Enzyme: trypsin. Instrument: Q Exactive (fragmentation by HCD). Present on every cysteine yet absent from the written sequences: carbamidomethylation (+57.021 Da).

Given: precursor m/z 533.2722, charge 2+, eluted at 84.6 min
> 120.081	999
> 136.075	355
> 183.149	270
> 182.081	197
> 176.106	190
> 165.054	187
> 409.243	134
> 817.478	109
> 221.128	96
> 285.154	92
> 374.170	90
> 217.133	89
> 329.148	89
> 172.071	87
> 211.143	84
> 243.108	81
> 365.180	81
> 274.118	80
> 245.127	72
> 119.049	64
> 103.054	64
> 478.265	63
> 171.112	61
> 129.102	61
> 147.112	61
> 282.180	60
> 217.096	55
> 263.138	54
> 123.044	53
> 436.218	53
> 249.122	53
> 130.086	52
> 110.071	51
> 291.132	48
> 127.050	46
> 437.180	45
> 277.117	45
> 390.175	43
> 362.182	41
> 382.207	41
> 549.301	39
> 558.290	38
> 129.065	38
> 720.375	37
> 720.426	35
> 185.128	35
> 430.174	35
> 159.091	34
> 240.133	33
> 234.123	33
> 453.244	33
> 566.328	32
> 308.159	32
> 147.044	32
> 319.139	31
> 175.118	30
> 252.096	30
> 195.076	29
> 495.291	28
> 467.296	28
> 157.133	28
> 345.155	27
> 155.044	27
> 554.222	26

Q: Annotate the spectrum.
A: 182.081 = y1 +Y; 329.148 = y2 +F; 171.112 = b2 +LG; 285.154 = b3 +N; 382.207 = b4 +P; 495.291 = b5 +I; 566.328 = b6 +A; 554.222 = y5-NH3; 365.180 = b4-NH3; 478.265 = b5-NH3; 549.301 = b6-NH3; 467.296 = a5; 129.065 = AG internal; 157.133 = IA-CO internal; 172.071 = GN internal; 183.149 = PI-CO internal; 185.128 = IA internal; 211.143 = PI internal; 243.108 = AGN internal; 282.180 = PIA internal; 319.139 = GNF internal; 390.175 = AGNF internal; 453.244 = PIAGN internal; 120.081 = imm F; 136.075 = imm Y

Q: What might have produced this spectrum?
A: LGNPIAGNFY
ID confidence: 99%

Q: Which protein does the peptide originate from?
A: Bm3952, isoform b (Bm1_41005, A0A0H5SCA5), residues 204 to 213.

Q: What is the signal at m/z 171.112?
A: The m/z 171.112 peak is b2, meaning the first 2 residues (LG), charge 1+.

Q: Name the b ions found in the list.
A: b2, b3, b4, b5 and b6.